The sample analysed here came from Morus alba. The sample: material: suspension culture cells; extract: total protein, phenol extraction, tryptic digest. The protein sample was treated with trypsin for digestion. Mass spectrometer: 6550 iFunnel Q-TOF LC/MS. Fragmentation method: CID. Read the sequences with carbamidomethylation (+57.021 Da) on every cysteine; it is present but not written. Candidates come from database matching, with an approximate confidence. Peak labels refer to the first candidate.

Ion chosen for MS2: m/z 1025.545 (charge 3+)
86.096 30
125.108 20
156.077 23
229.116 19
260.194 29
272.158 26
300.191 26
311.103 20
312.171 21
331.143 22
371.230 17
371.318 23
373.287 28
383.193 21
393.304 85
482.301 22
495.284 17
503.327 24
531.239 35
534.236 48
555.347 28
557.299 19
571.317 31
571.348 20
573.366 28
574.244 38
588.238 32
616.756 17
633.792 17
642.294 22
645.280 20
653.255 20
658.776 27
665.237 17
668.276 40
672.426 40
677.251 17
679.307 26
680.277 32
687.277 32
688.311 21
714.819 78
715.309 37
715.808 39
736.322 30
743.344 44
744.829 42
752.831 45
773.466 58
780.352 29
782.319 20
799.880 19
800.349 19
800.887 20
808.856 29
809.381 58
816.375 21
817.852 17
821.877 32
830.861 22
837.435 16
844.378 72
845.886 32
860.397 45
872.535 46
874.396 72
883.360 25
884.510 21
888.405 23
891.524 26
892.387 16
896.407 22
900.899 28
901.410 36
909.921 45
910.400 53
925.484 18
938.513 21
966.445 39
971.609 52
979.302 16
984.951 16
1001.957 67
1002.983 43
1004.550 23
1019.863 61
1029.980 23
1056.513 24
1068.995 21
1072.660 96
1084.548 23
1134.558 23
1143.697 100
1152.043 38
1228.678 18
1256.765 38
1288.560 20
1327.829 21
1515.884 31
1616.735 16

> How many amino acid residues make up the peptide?
A total of 28 residues.

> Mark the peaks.
260.194 = y2 +LK, 373.287 = y3 +I, 573.366 = y5 +AE, 672.426 = y6 +V, 773.466 = y7 +T, 872.535 = y8 +V, 971.609 = y9 +V, 1072.660 = y10 +T, 1143.697 = y11 +A, 1256.765 = y12 +I, 1327.829 = y13 +A, 1515.884 = y15 +GM, 311.103 = b2 +YM[+15.9949], 588.238 = b9^2, 1288.560 = b10 +L, 688.311 = b11^2 +S, 780.352 = b13^2 +AL, 1616.735 = b14 +G, 874.396 = b15^2 +M, 909.921 = b16^2 +A, 966.445 = b17^2 +I, 1001.957 = b18^2 +A, 555.347 = y5-H2O, 883.360 = b7-CH4SO, 679.307 = b11-H2O^2, 714.819 = b12-H2O^2, 715.309 = b12-NH3^2, 799.880 = b14-H2O^2, 800.349 = b14-NH3^2, 900.899 = b16-H2O^2, 901.410 = b16-NH3^2, 1019.863 = precursor-NH3^3, 229.116 = int EV, 272.158 = int LSA, 300.191 = int TVV, 371.230 = int ATVV, 86.096 = immonium L/I, 715.808 = b12-NH3^2 13C

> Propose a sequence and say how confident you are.
YM[+15.9949]QQHNEVELSALGMAIATVVTVAEILK
Match confidence: 90%
Lower-ranked matches: n/a

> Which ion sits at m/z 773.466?
mz=773.466; ion=y7; description=the last 7 residues (TVAEILK), charge 1+